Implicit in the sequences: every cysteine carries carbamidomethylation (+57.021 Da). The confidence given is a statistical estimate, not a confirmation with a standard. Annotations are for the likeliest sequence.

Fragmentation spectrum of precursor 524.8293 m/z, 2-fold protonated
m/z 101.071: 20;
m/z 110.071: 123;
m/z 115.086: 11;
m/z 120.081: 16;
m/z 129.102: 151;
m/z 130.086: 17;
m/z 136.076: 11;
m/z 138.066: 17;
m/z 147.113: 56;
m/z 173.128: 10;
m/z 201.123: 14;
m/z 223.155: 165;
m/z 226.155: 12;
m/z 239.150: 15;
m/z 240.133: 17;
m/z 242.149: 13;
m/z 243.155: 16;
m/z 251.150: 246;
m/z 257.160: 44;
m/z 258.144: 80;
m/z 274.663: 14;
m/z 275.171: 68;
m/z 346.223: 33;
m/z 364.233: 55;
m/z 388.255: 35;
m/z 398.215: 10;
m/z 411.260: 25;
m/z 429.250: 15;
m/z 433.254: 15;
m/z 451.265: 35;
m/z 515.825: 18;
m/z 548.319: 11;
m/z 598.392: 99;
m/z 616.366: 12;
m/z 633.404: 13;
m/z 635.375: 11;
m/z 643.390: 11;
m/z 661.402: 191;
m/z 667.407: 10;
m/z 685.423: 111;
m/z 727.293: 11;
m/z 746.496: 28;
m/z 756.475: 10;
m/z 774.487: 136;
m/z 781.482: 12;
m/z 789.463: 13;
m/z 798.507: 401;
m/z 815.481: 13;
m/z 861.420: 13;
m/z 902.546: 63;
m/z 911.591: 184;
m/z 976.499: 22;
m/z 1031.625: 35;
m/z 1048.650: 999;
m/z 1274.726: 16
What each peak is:
- immonium Q, 101.07
- immonium H, 110.07
- y1-H2O, 129.10
- y1-NH3, 130.09
- y1, 147.11
- int. IS-CO, 173.13
- int. IS, 201.12
- a2, 223.16
- int. IQ, 242.15
- b2, 251.15
- y2-H2O, 257.16
- y2-NH3, 258.14
- b5²⁺, 274.66
- y2, 275.17
- b3-H2O, 346.22
- b3, 364.23
- y3, 388.26
- int. LISP, 411.26
- b4-H2O, 433.25
- b4, 451.27
- precursor-H2O²⁺, 515.83
- b5, 548.32
- y5, 598.39
- a6, 633.40
- b6-H2O, 643.39
- b6, 661.40
- y6-H2O, 667.41
- y6, 685.42
- a7, 746.50
- b7-H2O, 756.48
- b7, 774.49
- y7-NH3, 781.48
- y7, 798.51
- b8, 902.55
- y8, 911.59
- precursor, 1048.65
Suggested sequence: HLISPLIQK
P(correct): 0.99
Mods: none
Mass error: -0.0 ppm
Share of listed intensity explained: 92%
Protein match: Nardilysin (NRDC, O43847)
Taxon: Homo sapiens
Neutral mass: 1047.644 Da

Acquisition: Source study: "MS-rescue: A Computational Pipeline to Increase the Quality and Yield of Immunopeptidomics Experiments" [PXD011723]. Source organism: Homo sapiens. No digest: the peptides were measured without adding a protease. The instrument used was Orbitrap Fusion Lumos.